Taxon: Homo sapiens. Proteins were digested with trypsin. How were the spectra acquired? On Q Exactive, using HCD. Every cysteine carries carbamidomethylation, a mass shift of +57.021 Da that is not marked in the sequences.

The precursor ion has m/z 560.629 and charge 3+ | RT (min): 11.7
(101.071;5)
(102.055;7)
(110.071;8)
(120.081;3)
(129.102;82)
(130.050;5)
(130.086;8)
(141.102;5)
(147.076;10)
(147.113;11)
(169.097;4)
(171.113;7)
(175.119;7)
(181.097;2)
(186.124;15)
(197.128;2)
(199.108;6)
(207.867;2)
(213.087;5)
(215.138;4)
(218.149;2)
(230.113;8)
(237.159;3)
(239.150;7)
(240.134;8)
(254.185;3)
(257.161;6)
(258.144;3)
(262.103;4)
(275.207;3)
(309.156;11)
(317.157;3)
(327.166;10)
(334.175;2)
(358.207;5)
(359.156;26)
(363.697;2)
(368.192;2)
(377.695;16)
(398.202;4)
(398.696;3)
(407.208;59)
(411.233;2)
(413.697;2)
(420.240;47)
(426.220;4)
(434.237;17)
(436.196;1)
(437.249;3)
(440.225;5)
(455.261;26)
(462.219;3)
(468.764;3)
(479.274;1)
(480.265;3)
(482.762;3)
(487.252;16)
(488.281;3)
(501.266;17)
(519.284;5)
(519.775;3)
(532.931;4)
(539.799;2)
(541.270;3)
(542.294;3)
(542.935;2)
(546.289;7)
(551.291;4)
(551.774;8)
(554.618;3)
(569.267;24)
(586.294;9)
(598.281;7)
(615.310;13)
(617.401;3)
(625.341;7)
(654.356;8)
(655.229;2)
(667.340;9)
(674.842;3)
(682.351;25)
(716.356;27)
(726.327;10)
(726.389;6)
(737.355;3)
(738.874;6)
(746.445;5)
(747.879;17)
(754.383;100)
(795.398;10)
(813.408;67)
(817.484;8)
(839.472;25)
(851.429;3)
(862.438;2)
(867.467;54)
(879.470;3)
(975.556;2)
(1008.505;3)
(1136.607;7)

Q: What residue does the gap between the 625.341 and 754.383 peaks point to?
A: The residue mass of glutamate (E) is 129.043, which matches the gap of 129.042.

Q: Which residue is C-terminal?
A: Q, that is, glutamine.

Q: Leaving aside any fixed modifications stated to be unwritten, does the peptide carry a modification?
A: Negative.

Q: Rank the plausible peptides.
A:
#1 GKPRGEEIPTQKPDQ: very high, 99%

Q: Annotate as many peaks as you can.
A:
101.071: Q immonium
102.055: E immonium
130.050: y(1)-NH3
147.076: y(1)
169.097: b(2)-NH3
171.113: internal PT-CO
181.097: internal PT-H2O
186.124: b(2)
199.108: internal PT
213.087: internal PD
230.113: internal TQ
257.161: internal QK
262.103: y(2)
309.156: internal PTQ-H2O
327.166: internal PTQ
358.207: internal TQK
359.156: y(3)
377.695: b(7) 2+
398.202: y(7)-H2O 2+
398.696: y(7)-NH3 2+
407.208: y(7) 2+
434.237: b(8) 2+
440.225: internal PRGE
455.261: internal PTQK
479.274: b(5)-NH3
482.762: b(9) 2+
487.252: y(4)
569.267: internal PRGEE
598.281: y(5)-NH3
615.310: y(5)
625.341: b(6)
667.340: internal PTQKPD
682.351: internal PRGEEI
716.356: y(6)
726.389: a(7)
737.355: b(7)-NH3
738.874: y(13)-H2O 2+
747.879: y(13) 2+
754.383: b(7)
795.398: y(7)-H2O
813.408: y(7)
839.472: a(8)
867.467: b(8)